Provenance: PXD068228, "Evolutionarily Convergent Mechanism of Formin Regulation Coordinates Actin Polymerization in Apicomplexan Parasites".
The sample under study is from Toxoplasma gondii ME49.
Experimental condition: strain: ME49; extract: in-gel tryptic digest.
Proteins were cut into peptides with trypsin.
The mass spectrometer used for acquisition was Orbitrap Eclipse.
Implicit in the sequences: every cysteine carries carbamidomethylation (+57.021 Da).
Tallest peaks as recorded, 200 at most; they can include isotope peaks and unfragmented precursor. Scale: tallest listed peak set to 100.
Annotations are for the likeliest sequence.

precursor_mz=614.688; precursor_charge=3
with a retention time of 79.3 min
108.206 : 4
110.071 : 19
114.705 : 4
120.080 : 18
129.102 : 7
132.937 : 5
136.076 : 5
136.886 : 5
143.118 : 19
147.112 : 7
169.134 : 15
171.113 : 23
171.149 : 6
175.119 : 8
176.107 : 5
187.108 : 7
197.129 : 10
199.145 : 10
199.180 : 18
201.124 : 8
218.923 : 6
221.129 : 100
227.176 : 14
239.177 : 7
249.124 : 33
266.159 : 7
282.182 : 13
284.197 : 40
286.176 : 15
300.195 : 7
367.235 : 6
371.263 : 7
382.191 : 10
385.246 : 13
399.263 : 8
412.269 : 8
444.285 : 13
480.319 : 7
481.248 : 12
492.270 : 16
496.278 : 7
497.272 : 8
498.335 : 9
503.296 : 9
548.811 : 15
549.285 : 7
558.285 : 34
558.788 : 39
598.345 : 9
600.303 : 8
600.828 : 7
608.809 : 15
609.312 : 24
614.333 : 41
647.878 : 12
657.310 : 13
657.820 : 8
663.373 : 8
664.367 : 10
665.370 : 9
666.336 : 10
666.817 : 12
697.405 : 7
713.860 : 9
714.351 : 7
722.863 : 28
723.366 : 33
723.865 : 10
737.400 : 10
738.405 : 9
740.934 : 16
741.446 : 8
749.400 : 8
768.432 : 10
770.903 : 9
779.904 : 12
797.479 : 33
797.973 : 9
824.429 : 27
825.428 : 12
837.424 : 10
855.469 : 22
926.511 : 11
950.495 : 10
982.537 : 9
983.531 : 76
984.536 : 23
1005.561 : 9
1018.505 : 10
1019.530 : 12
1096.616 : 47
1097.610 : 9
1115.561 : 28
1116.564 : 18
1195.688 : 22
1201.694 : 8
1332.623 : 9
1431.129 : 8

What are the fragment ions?
y1 147.112, y3 412.269, y7 768.432, y8 855.469, y9 926.511, y10 983.531, y10^2 492.270, y11 1096.616, y11^2 548.811, y12 1195.688, y12^2 598.345, y13^2 647.878, y14^2 697.405, y15^2 740.934, y16^2 797.479, b2 249.124, y1-18 129.102, a2 221.129, internal-LSV-18 282.182, internal-SVV 286.176, internal-LSV 300.195, internal-SVVV 385.246, internal-LSVV 399.263, immonium H 110.071, immonium F 120.080, y10 M+1 984.536, y11 M+1 1097.610

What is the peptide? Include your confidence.
TFLSVVVLGASGDLAHKK [confident, 99%]

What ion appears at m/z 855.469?
Peak m/z 855.469 -> y8: the last 8 residues (SGDLAHKK), charge 1+.